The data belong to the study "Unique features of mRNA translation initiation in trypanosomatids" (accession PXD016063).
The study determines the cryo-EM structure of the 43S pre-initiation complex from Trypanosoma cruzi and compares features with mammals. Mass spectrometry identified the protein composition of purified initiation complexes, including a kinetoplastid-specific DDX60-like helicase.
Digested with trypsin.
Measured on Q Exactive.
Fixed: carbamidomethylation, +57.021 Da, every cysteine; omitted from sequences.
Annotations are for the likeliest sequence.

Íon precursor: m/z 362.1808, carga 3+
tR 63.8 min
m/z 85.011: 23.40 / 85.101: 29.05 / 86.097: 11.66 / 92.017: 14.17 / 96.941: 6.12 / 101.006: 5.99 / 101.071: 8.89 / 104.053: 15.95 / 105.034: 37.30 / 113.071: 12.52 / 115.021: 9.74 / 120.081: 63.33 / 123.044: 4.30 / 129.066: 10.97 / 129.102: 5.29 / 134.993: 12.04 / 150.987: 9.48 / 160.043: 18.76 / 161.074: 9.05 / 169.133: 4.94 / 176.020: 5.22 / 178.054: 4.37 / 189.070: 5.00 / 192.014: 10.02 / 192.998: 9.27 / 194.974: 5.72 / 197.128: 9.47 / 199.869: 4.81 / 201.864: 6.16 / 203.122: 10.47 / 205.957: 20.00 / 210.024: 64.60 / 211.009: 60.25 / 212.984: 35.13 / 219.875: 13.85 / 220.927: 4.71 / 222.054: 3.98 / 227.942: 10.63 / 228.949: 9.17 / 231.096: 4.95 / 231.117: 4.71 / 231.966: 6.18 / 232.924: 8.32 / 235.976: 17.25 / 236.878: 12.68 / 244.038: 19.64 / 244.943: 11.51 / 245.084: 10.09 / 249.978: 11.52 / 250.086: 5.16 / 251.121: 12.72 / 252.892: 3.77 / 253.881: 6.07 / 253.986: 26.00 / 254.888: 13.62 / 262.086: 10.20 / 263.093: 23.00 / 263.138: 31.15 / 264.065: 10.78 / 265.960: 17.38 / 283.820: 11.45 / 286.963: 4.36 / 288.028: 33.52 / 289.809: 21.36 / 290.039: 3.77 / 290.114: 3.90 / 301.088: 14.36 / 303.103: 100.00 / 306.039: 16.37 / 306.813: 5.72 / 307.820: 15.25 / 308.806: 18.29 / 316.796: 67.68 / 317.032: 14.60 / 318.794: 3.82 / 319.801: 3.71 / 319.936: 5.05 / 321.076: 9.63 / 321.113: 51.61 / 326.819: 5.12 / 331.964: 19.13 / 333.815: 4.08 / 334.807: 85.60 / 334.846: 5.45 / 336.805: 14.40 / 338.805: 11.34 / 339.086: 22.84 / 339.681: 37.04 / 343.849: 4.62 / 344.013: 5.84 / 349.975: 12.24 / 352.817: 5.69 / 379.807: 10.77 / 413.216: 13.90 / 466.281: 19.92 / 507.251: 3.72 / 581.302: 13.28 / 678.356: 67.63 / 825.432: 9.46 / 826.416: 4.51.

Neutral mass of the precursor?
From (m/z − 1.00728) × 3 we get 1083.521 Da.

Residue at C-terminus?
R = arginine.

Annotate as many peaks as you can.
466.281,y3
581.302,y4
678.356,y5
339.681,y5^2+
825.432,y6
413.216,y6^2+
507.251,y8^2+
129.066,b2
101.071,a2
104.053,imm M
120.081,imm F

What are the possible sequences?
AGMFPDKYR, probability 0.99

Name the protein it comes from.
Uncharacterized protein (Tc00.1047053504507.10, Q4CMQ6, Trypanosoma cruzi), residues 17 to 25; number of other genes with the same peptide: 1.

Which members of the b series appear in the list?
b2.